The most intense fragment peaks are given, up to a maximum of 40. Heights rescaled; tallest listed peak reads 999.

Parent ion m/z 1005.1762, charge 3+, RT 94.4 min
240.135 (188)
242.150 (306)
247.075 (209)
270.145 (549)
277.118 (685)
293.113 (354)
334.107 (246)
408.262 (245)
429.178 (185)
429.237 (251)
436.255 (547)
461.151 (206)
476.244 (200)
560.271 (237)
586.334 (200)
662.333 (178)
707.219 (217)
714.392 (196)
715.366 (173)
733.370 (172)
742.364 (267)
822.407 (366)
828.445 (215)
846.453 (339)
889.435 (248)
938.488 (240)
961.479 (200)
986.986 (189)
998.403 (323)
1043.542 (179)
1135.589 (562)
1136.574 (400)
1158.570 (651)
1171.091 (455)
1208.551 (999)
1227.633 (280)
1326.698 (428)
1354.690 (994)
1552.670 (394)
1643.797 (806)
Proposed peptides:
#1 MDSLLIAGQINTYCQNIKEFTAQNLGK (60%)
#2 something unlisted (40%)
Annotated peaks: 247.075 b2; 334.107 b3; 429.178 b4-H2O; 560.271 b5; 714.392 y7-NH3; 1135.589 y10; 1171.091 y21^2; 1227.633 y22^2
Likely interfering peptide: EKFAWAIDMTDEDYEF (2+), giving 662.333 b5; 733.370 b6; 846.453 b7; 961.479 b8; 1552.670 b13

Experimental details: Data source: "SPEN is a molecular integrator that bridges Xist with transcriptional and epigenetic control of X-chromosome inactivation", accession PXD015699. Sample: Mus musculus. Conditions of this sample: material: nuclear extract; extract: GFP-trap immunoprecipitate. Digestion was done with trypsin. Instrument used: Q Exactive HF-X. Fragmentation used: HCD.